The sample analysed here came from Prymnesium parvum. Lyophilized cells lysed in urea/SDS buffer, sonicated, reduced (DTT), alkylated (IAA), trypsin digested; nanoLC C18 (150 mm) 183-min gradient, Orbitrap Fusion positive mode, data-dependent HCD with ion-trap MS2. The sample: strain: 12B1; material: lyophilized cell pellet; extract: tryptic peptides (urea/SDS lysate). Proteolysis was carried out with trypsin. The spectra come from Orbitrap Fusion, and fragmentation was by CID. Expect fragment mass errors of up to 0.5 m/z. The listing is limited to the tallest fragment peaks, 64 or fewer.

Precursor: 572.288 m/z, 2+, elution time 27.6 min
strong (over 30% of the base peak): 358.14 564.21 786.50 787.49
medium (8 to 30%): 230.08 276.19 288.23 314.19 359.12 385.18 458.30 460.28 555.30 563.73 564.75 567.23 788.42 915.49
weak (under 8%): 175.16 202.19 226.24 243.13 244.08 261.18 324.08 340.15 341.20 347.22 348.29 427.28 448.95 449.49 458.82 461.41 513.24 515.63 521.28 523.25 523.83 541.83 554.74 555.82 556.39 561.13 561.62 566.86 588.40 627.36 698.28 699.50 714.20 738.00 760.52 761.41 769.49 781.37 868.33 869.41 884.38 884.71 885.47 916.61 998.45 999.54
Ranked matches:
  NDQPTQLATR | secure
Theoretical neutral mass: 1142.5680 Da
Bond coverage: 7 of 9
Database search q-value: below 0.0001
Species: Prymnesium parvum
Measured neutral mass: 1142.561 Da
Order taken from the database: N1-D2, P4-T5
Fragment assignments:
358.14	b(3)
786.50	y(7)
564.21	parent-NH3²⁺
276.19	y(2)
230.08	b(2)
460.28	y(4)
347.22	y(3)
341.20	b(3)-NH3
427.28	a(4)
175.16	y(1)
588.40	y(5)
461.41	y(4) M+1
340.15	b(3)-H2O
202.19	a(2)
868.33	b(8)